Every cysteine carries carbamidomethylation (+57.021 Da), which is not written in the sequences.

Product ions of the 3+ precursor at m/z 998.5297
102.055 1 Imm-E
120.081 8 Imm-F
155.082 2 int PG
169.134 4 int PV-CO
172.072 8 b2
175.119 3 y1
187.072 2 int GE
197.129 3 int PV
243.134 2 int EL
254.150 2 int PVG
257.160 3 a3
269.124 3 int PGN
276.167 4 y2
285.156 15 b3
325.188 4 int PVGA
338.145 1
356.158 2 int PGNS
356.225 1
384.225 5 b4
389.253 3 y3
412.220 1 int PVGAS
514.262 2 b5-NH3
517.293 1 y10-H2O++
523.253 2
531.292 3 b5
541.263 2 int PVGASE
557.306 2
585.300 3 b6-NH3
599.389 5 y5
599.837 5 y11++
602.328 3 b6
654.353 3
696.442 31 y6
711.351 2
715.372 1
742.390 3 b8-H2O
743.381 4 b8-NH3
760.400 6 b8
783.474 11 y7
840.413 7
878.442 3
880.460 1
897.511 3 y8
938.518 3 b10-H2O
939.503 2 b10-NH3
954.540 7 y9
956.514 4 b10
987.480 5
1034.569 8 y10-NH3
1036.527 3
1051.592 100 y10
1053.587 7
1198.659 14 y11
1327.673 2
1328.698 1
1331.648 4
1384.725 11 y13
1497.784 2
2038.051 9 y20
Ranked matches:
1) GNIVFAGTPVPVGASELGEFPGNSPPLLTR (99%)
Calculated monoisotopic mass: 2992.5658 Da
Precursor error: +0.5 ppm
Bond coverage: 18 of 29
Protein match: Uncharacterized protein (Tb11.01.1020, Q384A3)
Location: 65-94
Species: Trypanosoma brucei

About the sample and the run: Source species: Trypanosoma brucei. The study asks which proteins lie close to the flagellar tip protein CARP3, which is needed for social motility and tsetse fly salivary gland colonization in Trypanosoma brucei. Sample conditions: material: cells; time: bloodstream form. The proteins were cleaved with trypsin. MS/MS acquired on Q Exactive. Fragments with a clear isotope pattern were recalculated as singly charged ions.